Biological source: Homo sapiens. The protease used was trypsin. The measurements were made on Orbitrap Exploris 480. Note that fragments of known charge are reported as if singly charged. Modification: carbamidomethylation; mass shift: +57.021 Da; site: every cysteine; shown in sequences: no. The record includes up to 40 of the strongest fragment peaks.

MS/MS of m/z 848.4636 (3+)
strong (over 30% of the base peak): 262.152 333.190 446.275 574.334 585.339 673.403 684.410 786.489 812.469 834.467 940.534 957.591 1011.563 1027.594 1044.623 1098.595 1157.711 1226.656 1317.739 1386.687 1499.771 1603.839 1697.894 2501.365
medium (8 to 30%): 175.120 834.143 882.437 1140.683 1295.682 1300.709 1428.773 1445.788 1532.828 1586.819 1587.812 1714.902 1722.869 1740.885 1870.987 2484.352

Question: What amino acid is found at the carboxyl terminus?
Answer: It is arginine (R).

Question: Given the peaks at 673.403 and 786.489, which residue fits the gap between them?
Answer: The observed gap, 113.086, agrees with the residue mass of leucine or isoleucine (L/I), 113.084.

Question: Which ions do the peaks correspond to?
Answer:
  175.120 y(1)
  262.152 y(2)
  333.190 y(3)
  446.275 y(4)
  574.334 y(5)
  585.339 b(5)
  673.403 y(6)
  684.410 b(6)
  786.489 y(7)
  812.469 b(7)
  940.534 b(8)
  957.591 y(8)
  1011.563 b(9)
  1027.594 y(9)-NH3
  1044.623 y(9)
  1098.595 b(10)
  1140.683 y(10)-NH3
  1157.711 y(10)
  1226.656 b(11)
  1300.709 y(11)-NH3
  1317.739 y(11)
  1386.687 b(12)
  1428.773 y(12)-NH3
  1445.788 y(12)
  1499.771 b(13)
  1532.828 y(13)
  1714.902 y(15)-NH3
  1740.885 b(15)-NH3
  1870.987 b(16)

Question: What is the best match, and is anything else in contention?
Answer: SRDLLVQQASQCLSK(carb)LVQIASR
Probability: 90%

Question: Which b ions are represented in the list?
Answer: b5, b6, b7, b8, b9, b10, b11, b12, b13 and b16.